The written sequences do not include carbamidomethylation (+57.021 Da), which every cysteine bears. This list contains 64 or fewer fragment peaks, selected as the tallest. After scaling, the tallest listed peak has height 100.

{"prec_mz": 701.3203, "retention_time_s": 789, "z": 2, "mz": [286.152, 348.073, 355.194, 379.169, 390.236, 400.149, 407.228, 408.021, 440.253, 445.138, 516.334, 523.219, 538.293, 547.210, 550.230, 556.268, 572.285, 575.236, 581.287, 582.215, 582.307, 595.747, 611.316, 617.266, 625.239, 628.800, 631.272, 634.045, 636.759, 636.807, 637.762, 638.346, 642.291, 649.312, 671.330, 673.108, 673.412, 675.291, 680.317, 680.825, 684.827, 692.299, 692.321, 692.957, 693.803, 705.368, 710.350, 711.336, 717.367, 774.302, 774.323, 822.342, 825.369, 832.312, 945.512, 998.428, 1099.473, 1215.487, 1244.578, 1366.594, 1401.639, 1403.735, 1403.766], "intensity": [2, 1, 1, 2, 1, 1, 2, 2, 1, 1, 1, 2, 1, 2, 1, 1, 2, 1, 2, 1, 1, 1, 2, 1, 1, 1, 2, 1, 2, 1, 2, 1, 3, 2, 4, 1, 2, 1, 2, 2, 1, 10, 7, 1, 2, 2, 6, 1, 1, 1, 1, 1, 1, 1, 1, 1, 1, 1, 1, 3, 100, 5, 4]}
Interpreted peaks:
| m/z | ion |
|---|---|
| 710.350 | y5 |
| 825.369 | y6 |
| 636.807 | y9++ |
| 286.152 | b2 |
| 692.299 | b5 |
| 1099.473 | y8-NH3 |
| 550.230 | y8-NH3++ |
| 692.321 | precursor-H2O++ |
| 1401.639 | precursor |
Sequences that fit: {"ERQYDEYKDR": "probable"}
Chemical formula: C59H88N18O22 | Calculated mass: 1400.6321 Da | Explained intensity: 59% | Bond coverage: 4 of 9 | Protein's organism: Caulobacter vibrioides | Precursor neutral mass: 1400.626 Da

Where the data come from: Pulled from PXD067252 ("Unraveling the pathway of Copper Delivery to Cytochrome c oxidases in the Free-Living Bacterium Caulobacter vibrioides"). Derived from Caulobacter vibrioides NA1000. Sample details: strain: NA1000; material: whole cells. The enzyme used for digestion was trypsin. Which instrument? timsTOF Pro.